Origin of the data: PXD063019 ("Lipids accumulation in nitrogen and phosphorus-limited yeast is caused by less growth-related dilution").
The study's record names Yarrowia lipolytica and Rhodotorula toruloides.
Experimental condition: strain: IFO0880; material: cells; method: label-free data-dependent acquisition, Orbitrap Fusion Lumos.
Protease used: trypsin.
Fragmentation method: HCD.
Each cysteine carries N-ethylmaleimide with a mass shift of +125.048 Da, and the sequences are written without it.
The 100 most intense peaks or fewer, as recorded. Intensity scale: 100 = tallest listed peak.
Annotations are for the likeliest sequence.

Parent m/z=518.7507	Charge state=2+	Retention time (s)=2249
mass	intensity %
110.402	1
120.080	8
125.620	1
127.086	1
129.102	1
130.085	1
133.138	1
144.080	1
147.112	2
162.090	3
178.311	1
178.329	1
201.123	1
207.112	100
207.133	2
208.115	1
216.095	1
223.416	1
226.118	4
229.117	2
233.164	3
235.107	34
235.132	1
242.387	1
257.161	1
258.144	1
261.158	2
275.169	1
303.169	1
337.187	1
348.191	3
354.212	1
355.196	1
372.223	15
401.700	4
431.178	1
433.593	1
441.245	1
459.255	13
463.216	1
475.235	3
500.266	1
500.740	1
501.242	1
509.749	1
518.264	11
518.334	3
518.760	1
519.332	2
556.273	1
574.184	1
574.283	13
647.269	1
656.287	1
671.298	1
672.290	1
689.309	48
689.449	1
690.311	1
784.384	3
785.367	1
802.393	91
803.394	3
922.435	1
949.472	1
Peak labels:
  120.08 Imm-F
  129.10 y1-H2O
  130.09 y1-NH3
  147.11 y1
  201.12 LD-CO internal
  207.11 a2
  208.12 a2 M+1
  226.12 PQ internal
  229.12 LD internal
  233.16 FL-CO internal
  235.11 b2
  257.16 y2-H2O
  258.14 y2-NH3
  261.16 FL internal
  275.17 y2
  348.19 b3
  354.21 y3-H2O
  355.20 y3-NH3
  372.22 y3
  401.70 y7++
  431.18 LDDS internal
  441.25 y4-H2O
  459.26 y4
  463.22 b4
  475.24 y8++
  509.75 prec-H2O++
  556.27 y5-H2O
  574.28 y5
  647.27 b6-H2O
  671.30 y6-H2O
  689.31 y6
  690.31 y6 M+1
  784.38 y7-H2O
  785.37 y7-NH3
  802.39 y7
  803.39 y7 M+1
Call: SFLDDSPQK
How sure: 0.99
Formula: C45H69N11O17
Monoisotopic mass: 1035.4873 Da
Matched intensity: 91%
Bond coverage: 8 of 8
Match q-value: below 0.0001
Precursor neutral mass: 1035.487 Da